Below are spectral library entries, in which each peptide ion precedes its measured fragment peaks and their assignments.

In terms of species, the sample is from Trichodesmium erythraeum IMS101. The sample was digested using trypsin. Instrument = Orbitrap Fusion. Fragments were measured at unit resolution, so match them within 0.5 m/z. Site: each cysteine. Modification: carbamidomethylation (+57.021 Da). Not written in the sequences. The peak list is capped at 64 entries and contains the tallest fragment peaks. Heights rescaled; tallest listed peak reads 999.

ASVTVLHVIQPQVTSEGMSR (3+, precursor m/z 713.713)
767.3, Intensität 999 (y7)
866.3, Intensität 667 (y8)
768.3, Intensität 533 (y7 M+1)
1091.4, Intensität 522 (y10)
807.4, Intensität 426 (b8)
867.4, Intensität 391 (y8 M+1)
226.1, Intensität 389
1092.4, Intensität 386 (y10 M+1)
450.2, Intensität 338 (y4)
1048.5, Intensität 310 (b10)
666.2, Intensität 293 (y6)
1049.6, Intensität 287
920.5, Intensität 281 (b9)
708.4, Intensität 271 (b7)
808.4, Intensität 257 (b8 M+1)
350.2, Intensität 225
921.5, Intensität 218
451.2, Intensität 179
1093.4, Intensität 175
769.3, Intensität 165
579.3, Intensität 143 (y5)
550.3, Intensität 137
1070.5, Intensität 133
868.3, Intensität 127
546.7, Intensität 126 (y10++)
709.4, Intensität 126 (b7 M+1)
667.3, Intensität 126 (y6 M+1)
994.4, Intensität 120 (y9)
175.1, Intensität 110 (y1)
680.4, Intensität 109 (a7)
995.4, Intensität 107
791.5, Intensität 106
325.2, Intensität 104
977.4, Intensität 103 (y9-NH3)
1050.6, Intensität 103
858.4, Intensität 93
1071.6, Intensität 91
440.2, Intensität 90 (b5-H2O)
779.4, Intensität 88 (a8)
569.3, Intensität 84
546.3, Intensität 84
341.1, Intensität 83 (b4-H2O)
478.3, Intensität 82
750.4, Intensität 81 (y7-NH3)
237.1, Intensität 79
240.1, Intensität 78 (b3-H2O)
538.2, Intensität 77
198.2, Intensität 76
749.3, Intensität 76 (y7-H2O)
159.1, Intensität 75 (b2)
580.2, Intensität 75
809.4, Intensität 75
691.5, Intensität 73
591.4, Intensität 73
337.2, Intensität 73
209.1, Intensität 72
551.3, Intensität 69
978.5, Intensität 69 (y9-NH3 M+1)
664.4, Intensität 68
227.1, Intensität 68
1432.6, Intensität 67
602.3, Intensität 66
1333.5, Intensität 66
690.4, Intensität 65 (b7-H2O)
Chance of being right: 0.99

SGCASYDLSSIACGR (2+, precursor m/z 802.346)
708.1, Intensität 999
863.4, Intensität 771 (y8)
751.3, Intensität 607
1228.5, Intensität 536 (y11)
978.4, Intensität 502 (y9)
864.4, Intensität 474 (y8 M+1)
285.2, Intensität 465
1142.5, Intensität 447
1141.5, Intensität 412 (y10)
979.3, Intensität 401 (y9 M+1)
743.8, Intensität 350
750.3, Intensität 334 (y7)
589.3, Intensität 287
497.3, Intensität 281
663.3, Intensität 270 (y6)
752.3, Intensität 260
446.1, Intensität 255 (y4-NH3 or b5-NH3)
133.1, Intensität 251
305.1, Intensität 246 (b3)
602.0, Intensität 241
214.0, Intensität 240 (y2-H2O)
631.3, Intensität 228
1299.5, Intensität 226 (y12)
392.2, Intensität 226 (y3)
464.2, Intensität 220
1229.6, Intensität 217 (y11 M+1)
792.8, Intensität 215
732.7, Intensität 214
1143.5, Intensität 206
789.0, Intensität 204
601.4, Intensität 199
546.2, Intensität 198
576.3, Intensität 197 (y5)
906.0, Intensität 197
600.6, Intensität 189
534.2, Intensität 189
277.1, Intensität 181 (a3)
797.5, Intensität 179
569.2, Intensität 179
1230.4, Intensität 179
1300.4, Intensität 177 (y12 M+1)
723.2, Intensität 176 (b7-H2O)
535.2, Intensität 174
733.2, Intensität 173
275.1, Intensität 173
558.2, Intensität 171 (y5-H2O)
282.1, Intensität 166
936.3, Intensität 165
1026.4, Intensität 165
347.1, Intensität 164
626.1, Intensität 163 (b6)
331.1, Intensität 160
431.2, Intensität 159
185.1, Intensität 159
284.2, Intensität 156
832.6, Intensität 155
685.8, Intensität 155
549.2, Intensität 153
403.2, Intensität 153
710.2, Intensität 152
980.3, Intensität 152
463.2, Intensität 152 (y4 or b5)
672.3, Intensität 151
1057.5, Intensität 149
Chance of being right: 0.99

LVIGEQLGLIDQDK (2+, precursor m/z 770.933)
788.4, Intensität 999 (y7)
185.1, Intensität 711 (a2)
213.2, Intensität 571 (b2)
1215.5, Intensität 537 (y11)
505.2, Intensität 510 (y4)
618.3, Intensität 421 (y5)
901.5, Intensität 398 (y8)
789.4, Intensität 322 (y7 M+1)
1216.6, Intensität 265 (y11 M+1)
428.2, Intensität 226
1012.5, Intensität 223 (y9-NH3)
1328.7, Intensität 206 (y12)
315.1, Intensität 205
390.2, Intensität 193 (y3)
731.4, Intensität 189 (y6)
598.3, Intensität 160
506.2, Intensität 159 (y4 M+1)
902.4, Intensität 156 (y8 M+1)
373.2, Intensität 156 (y3-NH3)
262.1, Intensität 133 (y2)
300.2, Intensität 130
1329.6, Intensität 121 (y12 M+1)
372.2, Intensität 118 (y3-H2O)
541.3, Intensität 107
284.1, Intensität 104
1029.5, Intensität 100 (y9)
395.2, Intensität 97 (y7++)
1158.6, Intensität 97 (y10)
711.3, Intensität 93
399.2, Intensität 91
171.1, Intensität 90
496.2, Intensität 89
383.2, Intensität 83 (b4)
619.3, Intensität 82 (y5 M+1)
527.2, Intensität 80
214.2, Intensität 80
1013.5, Intensität 79 (y9-NH3 M+1)
410.2, Intensität 79
400.2, Intensität 71
470.2, Intensität 70
244.1, Intensität 70 (y2-H2O)
488.2, Intensität 70 (y4-NH3)
513.3, Intensität 70
1217.6, Intensität 69
512.3, Intensität 68 (b5)
359.1, Intensität 64
367.3, Intensität 63
147.1, Intensität 61 (y1)
186.2, Intensität 61
640.4, Intensität 60 (b6)
1030.5, Intensität 59 (y9 M+1)
508.3, Intensität 59
317.2, Intensität 57
732.3, Intensität 56 (y6 M+1)
258.1, Intensität 56
580.3, Intensität 56
187.1, Intensität 55
599.3, Intensität 54
1159.5, Intensität 54 (y10 M+1)
472.1, Intensität 52
553.2, Intensität 51
1198.6, Intensität 50 (y11-NH3)
242.1, Intensität 50
371.2, Intensität 49
Chance of being right: 0.99

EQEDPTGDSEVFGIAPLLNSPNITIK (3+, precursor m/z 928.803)
1209.7, Intensität 999 (y11)
1210.6, Intensität 897 (y11 M+1)
886.4, Intensität 475 (y8)
685.4, Intensität 465 (y6)
999.5, Intensität 417 (y9)
686.4, Intensität 370
887.5, Intensität 312 (y8 M+1)
371.2, Intensität 285
772.5, Intensität 269 (y7)
1088.4, Intensität 267 (b10)
1211.6, Intensität 261
1000.5, Intensität 229 (y9 M+1)
211.2, Intensität 227
183.2, Intensität 226
240.2, Intensität 220
1187.4, Intensität 206 (b11)
1188.4, Intensität 187 (b11 M+1)
1281.7, Intensität 186
773.5, Intensität 179
1089.3, Intensität 176 (b10 M+1)
1280.7, Intensität 172 (y12)
587.2, Intensität 172
605.3, Intensität 166 (y11++)
1391.5, Intensität 166 (b13)
361.3, Intensität 163 (y3)
605.9, Intensität 162
1392.5, Intensität 156 (b13 M+1)
872.4, Intensität 153 (b8)
325.2, Intensität 133
324.3, Intensität 126
1112.7, Intensität 124 (y10)
1192.6, Intensität 124
569.3, Intensität 120
687.3, Intensität 119
668.3, Intensität 116
438.3, Intensität 111
212.2, Intensität 104
873.3, Intensität 102 (b8 M+1)
526.3, Intensität 100
369.2, Intensität 100 (b3-H2O)
1170.4, Intensität 98 (b11-NH3)
890.3, Intensität 97
408.3, Intensität 94
484.2, Intensität 93 (b4-H2O)
682.3, Intensität 93 (b6-H2O)
1169.4, Intensität 91 (b11-H2O)
849.4, Intensität 90 (y16++)
736.4, Intensität 86
801.3, Intensität 85
588.3, Intensität 85 (y5)
1070.4, Intensität 84 (b10-H2O)
832.4, Intensität 84
147.1, Intensität 84 (y1)
1046.5, Intensität 83
1003.4, Intensität 82
258.2, Intensität 81 (b2)
831.3, Intensität 81
199.1, Intensität 80
941.3, Intensität 80 (b9-H2O)
1113.6, Intensität 80 (y10 M+1)
525.3, Intensität 78
833.4, Intensität 78
509.3, Intensität 77
1193.6, Intensität 77
Chance of being right: 0.99